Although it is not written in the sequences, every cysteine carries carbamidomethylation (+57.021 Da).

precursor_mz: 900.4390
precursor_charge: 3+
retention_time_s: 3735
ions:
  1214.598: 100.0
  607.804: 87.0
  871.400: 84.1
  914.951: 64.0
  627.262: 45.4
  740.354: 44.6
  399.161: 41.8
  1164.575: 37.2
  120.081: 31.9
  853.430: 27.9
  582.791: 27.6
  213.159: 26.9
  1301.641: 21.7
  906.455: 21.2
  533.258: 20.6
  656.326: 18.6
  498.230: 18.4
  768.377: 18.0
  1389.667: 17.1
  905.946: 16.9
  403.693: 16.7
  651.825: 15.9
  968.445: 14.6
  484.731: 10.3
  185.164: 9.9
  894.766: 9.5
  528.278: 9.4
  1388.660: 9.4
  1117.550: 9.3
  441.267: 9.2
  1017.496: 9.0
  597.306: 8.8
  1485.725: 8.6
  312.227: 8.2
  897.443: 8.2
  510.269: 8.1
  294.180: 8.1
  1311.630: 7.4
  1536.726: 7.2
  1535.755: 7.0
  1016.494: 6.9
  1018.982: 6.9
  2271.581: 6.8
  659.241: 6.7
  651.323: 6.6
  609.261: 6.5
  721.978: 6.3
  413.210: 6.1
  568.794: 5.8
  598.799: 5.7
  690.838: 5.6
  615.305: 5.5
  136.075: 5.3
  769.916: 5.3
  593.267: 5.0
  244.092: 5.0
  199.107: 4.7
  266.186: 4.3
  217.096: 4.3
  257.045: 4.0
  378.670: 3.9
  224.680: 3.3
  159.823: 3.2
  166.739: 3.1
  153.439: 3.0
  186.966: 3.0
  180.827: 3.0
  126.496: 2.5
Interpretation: IVVEDADEPPVFSSPTYLLEVHEN
Confidence: 99%
Modifications: none; Share of listed intensity explained: 76%; Protein: Cadherin-8 (CDH8, P55286); Residues: 380-403; Taxon: Homo sapiens; Neutral mass: 2698.295 Da
Ions assigned: 120.081: imm. F, 136.075: imm. Y, 185.164: a2, 199.107: PT internal, 213.159: b2, 244.092: y2-H2O, 294.180: PPV internal, 312.227: b3, 399.161: y3, 441.267: b4, 498.230: y4, 528.278: PPVFS internal, 598.799: y10-H2O++, 607.804: y10++, 609.261: y5-H2O, 627.262: y5, 651.323: y11++, 740.354: y6, 768.377: y13++, 853.430: y7, 871.400: b8, 894.766: p-NH3+++, 905.946: y16-H2O++, 906.455: y16-NH3++, 914.951: y16++, 968.445: b9, 1016.494: y8, 1117.550: y9, 1164.575: b11, 1214.598: y10, 1301.641: y11, 1311.630: b12, 1388.660: y12, 1485.725: b14, 1535.755: y13

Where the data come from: The biological source of the sample is Homo sapiens. Fragmentation = HCD.